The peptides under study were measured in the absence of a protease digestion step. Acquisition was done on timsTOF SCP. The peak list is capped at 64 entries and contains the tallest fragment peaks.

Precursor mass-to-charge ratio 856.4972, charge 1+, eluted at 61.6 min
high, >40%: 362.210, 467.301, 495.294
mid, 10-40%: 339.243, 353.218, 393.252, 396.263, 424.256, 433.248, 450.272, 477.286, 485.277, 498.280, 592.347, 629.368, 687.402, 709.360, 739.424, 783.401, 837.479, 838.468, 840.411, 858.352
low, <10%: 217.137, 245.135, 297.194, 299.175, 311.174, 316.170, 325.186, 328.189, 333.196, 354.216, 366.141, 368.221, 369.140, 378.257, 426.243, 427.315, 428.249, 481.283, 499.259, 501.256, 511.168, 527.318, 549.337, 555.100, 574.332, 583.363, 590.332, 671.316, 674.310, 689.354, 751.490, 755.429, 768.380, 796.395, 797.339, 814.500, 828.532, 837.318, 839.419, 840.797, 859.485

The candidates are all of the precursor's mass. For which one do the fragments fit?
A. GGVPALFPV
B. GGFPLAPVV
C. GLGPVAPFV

(C)
Matched b and y ions stand at 4 for A, 1 for B and 8 for C.

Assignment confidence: firm, 99%
Peak identities: 297.194 (a4); 316.170 (internal APF); 325.186 (b4); 362.210 (y3); 396.263 (a5); 424.256 (b5); 433.248 (y4); 467.301 (a6); 477.286 (b6-H2O); 495.294 (b6); 574.332 (b7-H2O); 592.347 (b7); 629.368 (y6); 739.424 (b8)